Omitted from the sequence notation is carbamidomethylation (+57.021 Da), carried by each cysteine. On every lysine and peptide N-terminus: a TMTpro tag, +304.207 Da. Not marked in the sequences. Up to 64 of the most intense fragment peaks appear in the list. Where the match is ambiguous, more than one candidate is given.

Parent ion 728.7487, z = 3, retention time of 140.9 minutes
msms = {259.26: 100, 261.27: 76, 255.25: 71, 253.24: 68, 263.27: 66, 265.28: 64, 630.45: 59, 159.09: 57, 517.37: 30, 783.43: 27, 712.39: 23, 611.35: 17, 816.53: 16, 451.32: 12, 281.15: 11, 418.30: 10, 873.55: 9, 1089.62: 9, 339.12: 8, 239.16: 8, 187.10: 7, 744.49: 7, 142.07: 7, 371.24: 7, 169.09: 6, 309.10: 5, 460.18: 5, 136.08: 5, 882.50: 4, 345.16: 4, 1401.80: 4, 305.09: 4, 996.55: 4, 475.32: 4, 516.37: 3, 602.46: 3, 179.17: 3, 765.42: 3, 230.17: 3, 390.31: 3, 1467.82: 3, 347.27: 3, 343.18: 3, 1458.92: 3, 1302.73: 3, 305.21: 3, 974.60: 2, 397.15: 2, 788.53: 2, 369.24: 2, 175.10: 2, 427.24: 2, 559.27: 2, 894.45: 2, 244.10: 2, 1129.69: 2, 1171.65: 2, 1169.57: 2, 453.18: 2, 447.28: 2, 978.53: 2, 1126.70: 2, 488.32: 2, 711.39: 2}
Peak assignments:
451.32 → y1
611.35 → y2
712.39 → y3
783.43 → y4
882.50 → y5
996.55 → y6
418.30 → b1
517.37 → b2
630.45 → b3
816.53 → b4
873.55 → b5
974.60 → b6
1089.62 → b7
1302.73 → b9
1401.80 → b10
765.42 → y4-H2O
978.53 → y6-H2O
390.31 → a1
602.46 → a3
788.53 → a4
460.18 → int(WGTD)
159.09 → imm. W
305.21 → cleaved tag
Interpretation: LVIWGTDVNVATCK, probability 0.99
Mods: only the fixed ones
Formula: C86[13C]14H164N20[15N]4O27S
Theoretical neutral mass: 2183.2270 Da
Precursor mass error: -1.2 ppm
Explained intensity: 35%
Backbone bonds with an ion: 13 of 13
Order not fixed by the main ion series: none

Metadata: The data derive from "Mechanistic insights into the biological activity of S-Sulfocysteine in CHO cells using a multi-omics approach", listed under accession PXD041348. Organism: Cricetulus griseus. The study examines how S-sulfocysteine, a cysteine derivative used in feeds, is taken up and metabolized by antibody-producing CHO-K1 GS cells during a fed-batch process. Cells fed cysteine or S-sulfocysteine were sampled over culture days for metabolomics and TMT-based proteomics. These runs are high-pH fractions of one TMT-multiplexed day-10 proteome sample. Sample conditions: run type: fraction series; strain: CHO-K1 GS; material: cells; extract: tryptic peptides, high pH reversed-phase fraction; fraction: fraction 4. Protease used: trypsin. Acquired on timsTOF Pro.